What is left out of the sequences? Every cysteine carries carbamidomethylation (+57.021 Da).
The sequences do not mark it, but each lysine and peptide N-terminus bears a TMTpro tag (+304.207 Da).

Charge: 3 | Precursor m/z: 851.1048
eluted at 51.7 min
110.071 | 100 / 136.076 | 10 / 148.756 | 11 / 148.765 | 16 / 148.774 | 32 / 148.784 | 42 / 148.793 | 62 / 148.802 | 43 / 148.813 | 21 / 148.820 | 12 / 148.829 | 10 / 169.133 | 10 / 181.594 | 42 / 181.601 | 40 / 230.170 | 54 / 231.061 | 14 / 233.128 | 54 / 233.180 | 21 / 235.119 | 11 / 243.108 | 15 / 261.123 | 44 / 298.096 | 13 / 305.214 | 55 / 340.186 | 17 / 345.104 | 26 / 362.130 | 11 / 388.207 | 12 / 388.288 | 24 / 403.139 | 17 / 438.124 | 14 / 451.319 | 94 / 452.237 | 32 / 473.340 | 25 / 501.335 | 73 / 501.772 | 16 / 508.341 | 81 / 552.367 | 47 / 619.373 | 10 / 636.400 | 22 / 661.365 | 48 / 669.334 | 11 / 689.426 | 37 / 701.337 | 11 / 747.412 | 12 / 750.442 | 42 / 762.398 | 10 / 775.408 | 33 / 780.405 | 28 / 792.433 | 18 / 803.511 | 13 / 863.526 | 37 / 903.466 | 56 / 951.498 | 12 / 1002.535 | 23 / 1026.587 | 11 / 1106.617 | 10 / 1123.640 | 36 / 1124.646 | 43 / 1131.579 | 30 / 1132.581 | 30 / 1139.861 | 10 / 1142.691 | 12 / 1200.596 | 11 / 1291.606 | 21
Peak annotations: [(451.319, "y1"), (508.341, "y2"), (636.400, "y3"), (750.442, "y4"), (863.526, "y5"), (1026.587, "y6"), (1123.640, "y7"), (501.335, "b2"), (661.365, "b3"), (775.408, "b4"), (903.466, "b5"), (1002.535, "b6"), (1131.579, "b7"), (1291.606, "b8"), (619.373, "y3-NH3"), (1106.617, "y7-NH3"), (473.340, "a2"), (747.412, "a4"), (233.128, "int. PY-CO"), (235.119, "int. HP"), (243.108, "int. NQ"), (261.123, "int. PY"), (298.096, "int. CH"), (403.139, "int. CNQ"), (110.071, "imm H"), (136.076, "imm Y"), (305.214, "cleaved tag"), (1124.646, "y7 iso1"), (1132.581, "b7 iso1")]
Plausible peptides:
1. PVCNQVECHPYLNQGK (confidence 99%)
Precursor error: -1.7 ppm; Matched intensity: 57%; Bond coverage: 14 of 15; Protein match: Estradiol 17 beta-dehydrogenase 5 (Akr1c6, P70694); Protein positions: 186-201; Protein's organism: Mus musculus; Observed mass: 2550.293 Da; Residues whose order the peaks leave open: P1-V2

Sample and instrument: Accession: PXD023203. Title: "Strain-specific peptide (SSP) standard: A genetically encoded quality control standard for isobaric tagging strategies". Organism(s): Mus musculus. Sample conditions: material: liver; mixed channels: liver from 8 mouse strains (129S1/SvImJ, A/J, C57BL/6J, CAST/EiJ, NOD/ShiLtJ, NZO/HlLtJ, PWK/PhJ, WSB/EiJ). The protease used was trypsin. The fragmentation method was HCD, and the measurements were made on Orbitrap Eclipse.